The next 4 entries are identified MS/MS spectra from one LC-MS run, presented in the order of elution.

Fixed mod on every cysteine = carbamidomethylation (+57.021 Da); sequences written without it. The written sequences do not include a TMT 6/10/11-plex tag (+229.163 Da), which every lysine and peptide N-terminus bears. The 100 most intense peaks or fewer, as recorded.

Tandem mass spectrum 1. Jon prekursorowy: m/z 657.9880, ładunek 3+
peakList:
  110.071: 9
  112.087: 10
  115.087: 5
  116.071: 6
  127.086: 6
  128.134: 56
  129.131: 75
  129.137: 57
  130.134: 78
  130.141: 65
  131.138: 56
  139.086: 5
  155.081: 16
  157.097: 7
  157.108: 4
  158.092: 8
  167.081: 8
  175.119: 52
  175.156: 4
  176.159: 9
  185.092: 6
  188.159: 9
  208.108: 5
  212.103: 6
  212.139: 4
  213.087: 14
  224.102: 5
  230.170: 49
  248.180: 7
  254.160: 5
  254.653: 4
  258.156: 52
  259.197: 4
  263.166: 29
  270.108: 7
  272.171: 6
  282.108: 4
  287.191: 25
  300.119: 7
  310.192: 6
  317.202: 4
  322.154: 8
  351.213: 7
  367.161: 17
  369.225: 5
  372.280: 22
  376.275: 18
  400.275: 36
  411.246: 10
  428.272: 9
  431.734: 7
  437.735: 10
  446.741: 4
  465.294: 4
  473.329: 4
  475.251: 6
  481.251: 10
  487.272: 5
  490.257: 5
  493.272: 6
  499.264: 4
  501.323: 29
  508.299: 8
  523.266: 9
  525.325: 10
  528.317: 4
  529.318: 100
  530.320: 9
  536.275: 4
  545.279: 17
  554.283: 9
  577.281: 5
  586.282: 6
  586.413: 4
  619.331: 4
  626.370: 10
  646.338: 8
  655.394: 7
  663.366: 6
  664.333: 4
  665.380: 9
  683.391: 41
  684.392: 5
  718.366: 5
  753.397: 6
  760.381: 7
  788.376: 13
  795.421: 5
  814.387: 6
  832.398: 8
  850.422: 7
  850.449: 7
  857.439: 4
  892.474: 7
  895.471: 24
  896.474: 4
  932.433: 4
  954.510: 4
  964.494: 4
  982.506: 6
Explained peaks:
175.12  y1 +R
428.27  y3 +PR
525.33  y4 +P
263.17  y4^2
287.19  b1 +G
400.28  b2 +L
529.32  b3 +E
626.37  b4 +P
683.39  b5 +G
895.47  b7 +PD
982.51  b8 +S
157.11  y1-18
158.09  y1-17
411.25  y3-17
508.30  y4-17
254.65  y4-17^2
795.42  y8-98
892.47  y9-98
446.74  y9-98^2
490.26  y10-98^2
665.38  b5-18
964.49  b8-18
259.20  a1
372.28  a2
501.32  a3
655.39  a5
954.51  a8
127.09  int. PG-28
155.08  int. PG
157.10  int. SP-28
167.08  int. SP-18
185.09  int. SP
212.10  int. PGG
213.09  int. PD
254.16  int. PR
270.11  int. GPD
282.11  int. PDS-18
300.12  int. PDS
351.21  int. PPR
367.16  int. PGPD
112.09  R-17 immonium
230.17  whole tag
128.13  reporter ion
129.13  reporter ion
129.14  reporter ion
130.13  reporter ion
130.14  reporter ion
131.14  reporter ion
530.32  b3 isotope
684.39  b5 isotope
896.47  b7 isotope
Sequences that fit:
  GLEPGPDSPGGSS[+79.9663]PPRR (85%)
  GLEPGPDSPGGS[+79.9663]SPPRR (10%)
Positional isomers that this scan does not fully resolve.

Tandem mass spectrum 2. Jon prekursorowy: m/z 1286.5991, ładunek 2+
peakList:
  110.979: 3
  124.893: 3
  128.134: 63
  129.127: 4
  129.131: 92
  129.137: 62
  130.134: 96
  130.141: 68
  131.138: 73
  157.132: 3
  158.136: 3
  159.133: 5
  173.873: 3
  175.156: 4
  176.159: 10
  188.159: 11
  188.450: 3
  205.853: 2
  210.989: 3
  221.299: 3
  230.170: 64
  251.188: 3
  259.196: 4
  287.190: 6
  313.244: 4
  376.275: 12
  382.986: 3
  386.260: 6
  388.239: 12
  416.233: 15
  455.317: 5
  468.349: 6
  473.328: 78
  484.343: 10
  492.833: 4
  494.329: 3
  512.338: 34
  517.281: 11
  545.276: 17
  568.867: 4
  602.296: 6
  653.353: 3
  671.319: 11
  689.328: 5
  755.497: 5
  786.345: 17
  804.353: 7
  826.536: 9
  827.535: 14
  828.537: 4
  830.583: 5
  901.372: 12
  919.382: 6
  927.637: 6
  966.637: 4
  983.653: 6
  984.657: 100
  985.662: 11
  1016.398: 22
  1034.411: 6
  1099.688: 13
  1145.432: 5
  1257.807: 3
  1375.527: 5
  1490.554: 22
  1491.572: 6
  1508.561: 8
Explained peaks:
376.28  y1 +K
473.33  y2 +P
830.58  y3 +K
927.64  y4 +P
984.66  y5 +G
1099.69  y6 +N[+0.9840]
287.19  b1 +G
416.23  b2 +E
545.28  b3 +E
602.30  b4 +G
689.33  b5 +S
804.35  b6 +D
919.38  b7 +D
1034.41  b8 +D
455.32  y2-18
671.32  b5-18
786.35  b6-18
901.37  b7-18
1016.40  b8-18
1145.43  b9-18
1375.53  b11-98
1490.55  b12-98
259.20  a1
388.24  a2
517.28  a3
512.34  int. GPK
230.17  whole tag
128.13  reporter ion
129.13  reporter ion
129.13  reporter ion
129.14  reporter ion
130.13  reporter ion
130.14  reporter ion
131.14  reporter ion
985.66  y5 isotope
Sequences that fit:
  GEEGSDDDET[+79.9663]EN[+0.9840]GPKPK (90%)

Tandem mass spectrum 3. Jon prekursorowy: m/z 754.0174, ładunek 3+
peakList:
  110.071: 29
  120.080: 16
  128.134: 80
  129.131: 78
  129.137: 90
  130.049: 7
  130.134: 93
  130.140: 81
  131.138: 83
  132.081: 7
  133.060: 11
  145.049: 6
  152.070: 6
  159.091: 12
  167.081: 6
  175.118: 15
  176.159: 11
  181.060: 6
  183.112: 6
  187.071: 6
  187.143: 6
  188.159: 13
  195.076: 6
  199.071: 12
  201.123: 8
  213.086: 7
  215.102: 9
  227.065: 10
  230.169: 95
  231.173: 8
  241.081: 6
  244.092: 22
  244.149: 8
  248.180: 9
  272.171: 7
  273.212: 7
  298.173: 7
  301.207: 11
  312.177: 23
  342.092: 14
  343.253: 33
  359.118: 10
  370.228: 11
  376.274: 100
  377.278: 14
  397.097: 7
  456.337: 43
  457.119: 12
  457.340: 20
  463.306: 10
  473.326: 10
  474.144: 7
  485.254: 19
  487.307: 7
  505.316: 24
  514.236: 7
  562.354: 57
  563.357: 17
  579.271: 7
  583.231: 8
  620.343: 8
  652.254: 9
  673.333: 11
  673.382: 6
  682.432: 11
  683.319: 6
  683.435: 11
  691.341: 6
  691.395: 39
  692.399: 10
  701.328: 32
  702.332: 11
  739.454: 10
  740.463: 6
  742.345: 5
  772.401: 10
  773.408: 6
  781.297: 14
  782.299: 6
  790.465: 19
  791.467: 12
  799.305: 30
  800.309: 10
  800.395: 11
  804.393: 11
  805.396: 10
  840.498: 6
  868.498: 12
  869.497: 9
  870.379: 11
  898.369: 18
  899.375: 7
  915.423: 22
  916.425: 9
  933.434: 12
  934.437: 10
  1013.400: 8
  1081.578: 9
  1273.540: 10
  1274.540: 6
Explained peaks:
376.27  y1 +K
562.35  y2 +W
691.40  y3 +E
790.47  y4 +V
301.21  b1 +A
583.23  b3 +S[+79.9663]D
799.31  b5 +SE
898.37  b6 +V
1013.40  b7 +D
673.38  y3-18
370.23  b2-98
485.25  b3-98
652.25  b4-18
701.33  b5-98
781.30  b5-18
800.40  b6-98
915.42  b7-98
1273.54  b10-98
273.21  a1
870.38  a6
359.12  int. DQD
474.14  int. DQDD
159.09  W immonium
230.17  whole tag
128.13  reporter ion
129.13  reporter ion
129.14  reporter ion
130.13  reporter ion
130.14  reporter ion
131.14  reporter ion
231.17  whole tag isotope
377.28  y1 isotope
563.36  y2 isotope
692.40  y3 isotope
702.33  b5-98 isotope
782.30  b5-18 isotope
791.47  y4 isotope
800.31  b5 isotope
899.38  b6 isotope
916.43  b7-98 isotope
1274.54  b10-98 isotope
Sequences that fit:
  AS[+79.9663]DSEVDQDDVVEWK (99%)

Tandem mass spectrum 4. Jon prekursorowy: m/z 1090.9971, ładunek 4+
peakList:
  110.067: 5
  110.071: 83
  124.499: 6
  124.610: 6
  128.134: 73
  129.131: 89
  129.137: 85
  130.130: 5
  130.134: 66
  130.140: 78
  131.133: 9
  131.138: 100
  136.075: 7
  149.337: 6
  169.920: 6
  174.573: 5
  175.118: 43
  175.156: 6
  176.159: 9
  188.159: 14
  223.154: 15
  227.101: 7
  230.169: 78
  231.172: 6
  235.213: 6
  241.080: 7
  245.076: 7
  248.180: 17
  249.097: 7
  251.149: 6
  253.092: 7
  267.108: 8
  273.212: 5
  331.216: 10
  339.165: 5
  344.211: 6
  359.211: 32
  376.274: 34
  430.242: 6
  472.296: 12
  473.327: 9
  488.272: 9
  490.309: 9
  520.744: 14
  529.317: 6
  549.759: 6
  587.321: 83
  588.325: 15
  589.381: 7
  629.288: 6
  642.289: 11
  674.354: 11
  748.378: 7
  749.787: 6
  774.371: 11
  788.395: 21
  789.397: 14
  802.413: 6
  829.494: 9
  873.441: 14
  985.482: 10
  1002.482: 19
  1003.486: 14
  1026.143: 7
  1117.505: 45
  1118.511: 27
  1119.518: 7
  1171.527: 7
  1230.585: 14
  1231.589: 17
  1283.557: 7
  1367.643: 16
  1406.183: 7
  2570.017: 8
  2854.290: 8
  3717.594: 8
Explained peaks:
175.12  y1 +R
774.37  y6
873.44  y7 +V
1002.48  y8 +E
1117.51  y9 +D
1230.59  y10 +I
1367.64  y11 +H
359.21  b1 +E
472.30  b2 +L
587.32  b3 +N[+0.9840]
629.29  y5-17
331.22  a1
223.15  int. HI-28
245.08  int. DE
249.10  int. EH-18
251.15  int. HI
253.09  int. HD
267.11  int. EH
110.07  H immonium
230.17  whole tag
128.13  reporter ion
129.13  reporter ion
129.14  reporter ion
130.13  reporter ion
130.13  reporter ion
130.14  reporter ion
131.13  reporter ion
131.14  reporter ion
231.17  whole tag isotope
588.33  b3 isotope
1003.49  y8 isotope
1118.51  y9 isotope
1119.52  y9 2nd isotope
1231.59  y10 isotope
Sequences that fit:
  ELN[+0.9840]S[+79.9663]NHDGADETSEKEQQEAIEHIDEVQNEIDR (90%)

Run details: The sample derives from Homo sapiens. Digestion: trypsin. Instrument = Q Exactive.